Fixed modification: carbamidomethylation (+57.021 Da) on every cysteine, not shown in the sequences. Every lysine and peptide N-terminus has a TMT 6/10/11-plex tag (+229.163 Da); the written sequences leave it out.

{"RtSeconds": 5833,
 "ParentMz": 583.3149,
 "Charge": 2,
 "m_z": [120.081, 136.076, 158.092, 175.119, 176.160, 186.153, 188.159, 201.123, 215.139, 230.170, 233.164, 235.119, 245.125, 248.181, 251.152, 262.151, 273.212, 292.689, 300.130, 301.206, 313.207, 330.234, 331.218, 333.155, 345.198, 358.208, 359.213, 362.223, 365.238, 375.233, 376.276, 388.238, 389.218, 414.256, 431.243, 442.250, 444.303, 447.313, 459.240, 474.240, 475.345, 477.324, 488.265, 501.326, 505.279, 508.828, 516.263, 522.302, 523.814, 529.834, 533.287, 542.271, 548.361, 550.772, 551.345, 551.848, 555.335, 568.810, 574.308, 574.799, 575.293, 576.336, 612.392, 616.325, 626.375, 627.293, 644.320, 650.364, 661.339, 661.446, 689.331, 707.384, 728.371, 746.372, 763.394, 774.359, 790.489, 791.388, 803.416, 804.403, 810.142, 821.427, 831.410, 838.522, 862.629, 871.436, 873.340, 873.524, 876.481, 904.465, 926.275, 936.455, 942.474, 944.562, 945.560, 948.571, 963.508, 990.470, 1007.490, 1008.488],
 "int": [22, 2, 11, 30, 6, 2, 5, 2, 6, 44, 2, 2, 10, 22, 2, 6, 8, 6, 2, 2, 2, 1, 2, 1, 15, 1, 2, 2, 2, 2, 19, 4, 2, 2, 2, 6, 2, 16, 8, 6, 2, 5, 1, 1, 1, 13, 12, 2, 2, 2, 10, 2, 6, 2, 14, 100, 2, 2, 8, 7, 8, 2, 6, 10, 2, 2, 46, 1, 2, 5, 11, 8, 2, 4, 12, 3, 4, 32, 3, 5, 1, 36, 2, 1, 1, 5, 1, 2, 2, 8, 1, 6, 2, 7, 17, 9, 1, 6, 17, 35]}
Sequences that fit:
#1 DNGQFLSR: 90%
Modifications: only the fixed ones; Molecular formula: C47[13C]4H81N14[15N]O16; Monoisotopic mass: 1164.6090 Da; Error: +5.3 ppm; Intensity explained: 44%; Bond coverage: 7 of 7; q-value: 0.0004; From protein: Arf-GAP with dual PH domain-containing protein 1 (ADAP1, O75689); Position in protein: 142-149; Organism: Homo sapiens; Observed mass: 1164.615 Da; Order not fixed by the main ion series: none
Annotation: 120.08 Imm-F; 158.09 y1-NH3; 175.12 y1; 230.17 tag ion; 245.13 y2-NH3; 262.15 y2; 300.13 int(NGQ); 333.16 int(GQF); 345.20 b1; 358.21 y3-NH3; 375.23 y3; 389.22 int(QFL); 431.24 a2; 459.24 b2; 488.27 a3; 505.28 y4-NH3; 516.26 b3; 522.30 y4; 574.31 precursor-H2O(2+); 574.80 precursor-NH3(2+); 616.33 a4; 627.29 b4-NH3; 644.32 b4; 650.36 y5; 707.38 y6; 763.39 a5; 774.36 b5-NH3; 791.39 b5; 803.42 y7-H2O; 804.40 y7-NH3; 821.43 y7; 876.48 a6; 904.47 b6

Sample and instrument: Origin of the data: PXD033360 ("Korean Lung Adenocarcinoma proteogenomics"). The biological material was derived from Homo sapiens. The sample: material: lung tissue; clinical group: never-smoker lung adenocarcinoma without EGFR or ALK alteration; extract: tryptic peptides, high-pH reversed-phase fraction, global proteome; fraction: 5. The sample was digested using trypsin. Acquisition details: instrument Q Exactive, fragmentation HCD.